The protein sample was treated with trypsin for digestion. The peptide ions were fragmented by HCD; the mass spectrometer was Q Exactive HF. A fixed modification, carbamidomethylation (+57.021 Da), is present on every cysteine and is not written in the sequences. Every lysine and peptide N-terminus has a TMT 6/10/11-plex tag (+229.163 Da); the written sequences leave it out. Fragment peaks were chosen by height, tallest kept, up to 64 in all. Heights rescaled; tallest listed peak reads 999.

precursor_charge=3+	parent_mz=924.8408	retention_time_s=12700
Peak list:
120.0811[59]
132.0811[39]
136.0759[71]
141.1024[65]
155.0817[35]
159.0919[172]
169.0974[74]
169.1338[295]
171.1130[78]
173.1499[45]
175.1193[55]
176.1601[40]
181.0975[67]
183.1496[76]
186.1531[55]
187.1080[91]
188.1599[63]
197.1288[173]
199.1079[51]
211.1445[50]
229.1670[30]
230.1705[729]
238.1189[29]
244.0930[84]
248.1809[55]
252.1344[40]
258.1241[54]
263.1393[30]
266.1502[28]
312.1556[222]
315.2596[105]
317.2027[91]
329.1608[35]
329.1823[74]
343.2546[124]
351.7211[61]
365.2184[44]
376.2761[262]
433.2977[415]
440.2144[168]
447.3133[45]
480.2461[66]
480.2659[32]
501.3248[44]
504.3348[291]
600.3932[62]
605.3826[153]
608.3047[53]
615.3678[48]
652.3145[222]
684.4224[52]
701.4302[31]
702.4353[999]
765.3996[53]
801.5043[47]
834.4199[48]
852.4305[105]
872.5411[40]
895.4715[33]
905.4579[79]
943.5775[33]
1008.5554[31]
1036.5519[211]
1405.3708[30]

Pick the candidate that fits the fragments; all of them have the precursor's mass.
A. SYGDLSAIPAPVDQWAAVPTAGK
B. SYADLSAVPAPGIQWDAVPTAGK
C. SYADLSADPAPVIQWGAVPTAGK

Answer: A
Tally of matched b and y ions: 15 for A, 11 for B and 10 for C.

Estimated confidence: 99%
Assignments:
ion	m/z
imm Y	136.0759
internal-PA-CO	141.1024
imm W	159.0919
internal-PA	169.0974
internal-PV-CO	169.1338
internal-AV	171.1130
internal-PT-H2O	181.0975
internal-IP-CO	183.1496
internal-PV	197.1288
internal-PT	199.1079
internal-IP	211.1445
cleaved tag	230.1705
internal-DQ	244.0930
internal-WA	258.1241
internal-PAP	266.1502
internal-PVD	312.1556
b1	317.2027
internal-WAA	329.1608
y5++	351.7211
internal-PAPV	365.2184
y1	376.2761
y2	433.2977
internal-PVDQ	440.2144
internal-PAPVD	480.2461
b2	480.2659
y3	504.3348
y4	605.3826
internal-PAPVDQ	608.3047
b4	652.3145
y5-H2O	684.4224
y5	702.4353
b5	765.3996
y6	801.5043
b6-H2O	834.4199
b6	852.4305
y7	872.5411
b7-H2O	905.4579
y8	943.5775
a8	1008.5554
b8	1036.5519